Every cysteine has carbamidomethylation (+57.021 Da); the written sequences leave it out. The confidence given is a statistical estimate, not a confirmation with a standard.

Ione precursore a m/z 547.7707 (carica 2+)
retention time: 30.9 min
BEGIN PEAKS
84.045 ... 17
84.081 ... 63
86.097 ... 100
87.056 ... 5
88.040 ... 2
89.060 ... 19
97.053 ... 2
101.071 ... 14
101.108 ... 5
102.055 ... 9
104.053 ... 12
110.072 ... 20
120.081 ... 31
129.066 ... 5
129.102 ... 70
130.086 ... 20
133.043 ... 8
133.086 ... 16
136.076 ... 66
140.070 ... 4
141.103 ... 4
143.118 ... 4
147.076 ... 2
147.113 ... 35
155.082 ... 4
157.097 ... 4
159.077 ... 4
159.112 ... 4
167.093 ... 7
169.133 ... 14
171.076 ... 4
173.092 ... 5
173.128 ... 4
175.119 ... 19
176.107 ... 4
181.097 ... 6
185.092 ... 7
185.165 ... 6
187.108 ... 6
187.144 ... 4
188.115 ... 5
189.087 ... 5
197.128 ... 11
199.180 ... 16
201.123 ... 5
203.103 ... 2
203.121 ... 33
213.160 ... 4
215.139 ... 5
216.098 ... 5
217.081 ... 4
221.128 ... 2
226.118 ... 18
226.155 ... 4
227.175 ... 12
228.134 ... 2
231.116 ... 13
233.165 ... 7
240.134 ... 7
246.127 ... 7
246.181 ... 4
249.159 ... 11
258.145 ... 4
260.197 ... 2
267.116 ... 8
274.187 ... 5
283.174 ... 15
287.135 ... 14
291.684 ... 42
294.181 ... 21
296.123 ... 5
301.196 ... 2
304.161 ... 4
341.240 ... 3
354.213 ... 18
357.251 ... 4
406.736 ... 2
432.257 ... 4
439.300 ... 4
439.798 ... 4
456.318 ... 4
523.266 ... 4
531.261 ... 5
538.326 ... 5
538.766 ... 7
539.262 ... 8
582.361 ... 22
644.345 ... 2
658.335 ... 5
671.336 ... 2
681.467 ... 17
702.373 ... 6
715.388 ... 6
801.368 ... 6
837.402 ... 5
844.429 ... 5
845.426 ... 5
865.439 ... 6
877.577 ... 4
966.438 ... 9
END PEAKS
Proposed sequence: KEEELGDFK (90%)
Modified residues: none
Precursor error: -2.1 ppm
Share of listed intensity explained: 38%
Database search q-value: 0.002
Measured neutral mass: 1093.527 Da
Marked peaks: 147.113 [y1], 294.181 [y2], 837.402 [y7], 966.438 [y8], 258.145 [b2], 801.368 [b7], 129.102 [y1-H2O], 130.086 [y1-NH3], 240.134 [b2-H2O], 101.108 [a1], 538.766 [prec-H2O^2], 539.262 [prec-NH3^2], 84.045 [imm E-H2O], 84.081 [imm K-NH3], 86.097 [imm L/I], 88.040 [imm D], 102.055 [imm E], 120.081 [imm F]

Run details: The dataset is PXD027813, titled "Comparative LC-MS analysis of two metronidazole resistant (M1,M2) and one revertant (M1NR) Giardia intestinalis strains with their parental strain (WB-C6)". Species: Giardia lamblia ATCC 50803. Experimental condition: material: trophozoite cells; medium: TYI-S-33; strain: WB-C6; genotype: parental, metronidazole sensitive. Proteins were subjected to digestion with trypsin. Spectra were recorded on Q Exactive Plus using HCD fragmentation.